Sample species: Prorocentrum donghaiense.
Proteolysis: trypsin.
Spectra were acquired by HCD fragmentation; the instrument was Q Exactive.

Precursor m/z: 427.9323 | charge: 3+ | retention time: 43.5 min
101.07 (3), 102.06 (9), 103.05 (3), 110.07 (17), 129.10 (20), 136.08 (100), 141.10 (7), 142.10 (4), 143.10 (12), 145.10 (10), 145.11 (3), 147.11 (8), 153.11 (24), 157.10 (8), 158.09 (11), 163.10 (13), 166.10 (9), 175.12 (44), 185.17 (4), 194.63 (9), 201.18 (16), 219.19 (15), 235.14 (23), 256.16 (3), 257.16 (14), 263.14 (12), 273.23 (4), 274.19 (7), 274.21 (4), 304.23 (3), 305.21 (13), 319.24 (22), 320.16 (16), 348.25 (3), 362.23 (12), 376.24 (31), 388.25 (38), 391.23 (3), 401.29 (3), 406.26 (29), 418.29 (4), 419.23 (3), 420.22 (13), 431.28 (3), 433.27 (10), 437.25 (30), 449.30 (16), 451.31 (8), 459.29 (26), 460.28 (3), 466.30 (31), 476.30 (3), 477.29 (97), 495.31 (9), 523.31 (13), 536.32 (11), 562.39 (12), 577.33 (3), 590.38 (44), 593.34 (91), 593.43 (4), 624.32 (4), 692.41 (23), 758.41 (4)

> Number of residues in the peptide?
The peptide is 9 residues long.

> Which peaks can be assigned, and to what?
175.12  y1
274.19  y2
437.25  y3
536.32  y4
593.34  y5
692.41  y6
406.26  b1
477.29  b2
590.38  b3
158.09  y1-NH3
257.16  y2-NH3
420.22  y3-NH3
459.29  b2-H2O
449.30  a2
562.39  a3
129.10  VG-CO internal
157.10  VG internal
235.14  VY-CO internal
256.16  VGV internal
263.14  VY internal
320.16  GVY internal
136.08  imm. Y

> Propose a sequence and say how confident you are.
(+304.21)-TALVGVYVR 0.99

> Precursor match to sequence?
The calculated m/z comes out at 427.9326, for an error of -0.7 ppm.

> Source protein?
DUF6815 domain-containing protein (PCOR1329_LOCUS20026, A0ABN9REF9, Prorocentrum cordatum), residues 133 to 141; it is shared, with other genes numbering 1.